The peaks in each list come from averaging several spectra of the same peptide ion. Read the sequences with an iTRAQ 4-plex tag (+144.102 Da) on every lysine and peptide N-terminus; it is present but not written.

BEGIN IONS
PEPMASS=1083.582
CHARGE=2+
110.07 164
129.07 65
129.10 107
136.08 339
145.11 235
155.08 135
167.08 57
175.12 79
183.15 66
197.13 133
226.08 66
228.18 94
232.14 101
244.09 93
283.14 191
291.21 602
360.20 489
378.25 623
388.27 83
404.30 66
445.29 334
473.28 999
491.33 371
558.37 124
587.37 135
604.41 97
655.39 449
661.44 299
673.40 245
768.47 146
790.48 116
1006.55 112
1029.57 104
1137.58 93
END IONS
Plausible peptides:
1. SQLLSIQDMSEEGLLSK - secure
Modifications: only the fixed ones; Theoretical neutral mass: 2165.1493 Da; Matched intensity: 74%
Fragment annotation: 291.21 = y1, 378.25 = y2, 491.33 = y3, 604.41 = y4, 661.44 = y5, 790.48 = y6, 1006.55 = y8, 1137.58 = y9, 232.14 = b1, 360.20 = b2, 473.28 = b3, 673.40 = b5, 1029.57 = b8, 655.39 = b5-H2O, 768.47 = b6-H2O, 445.29 = a3, 244.09 = internal-QD, 145.11 = whole tag

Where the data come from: The specimen is from Plasmodium falciparum. Method used for fragmentation: HCD.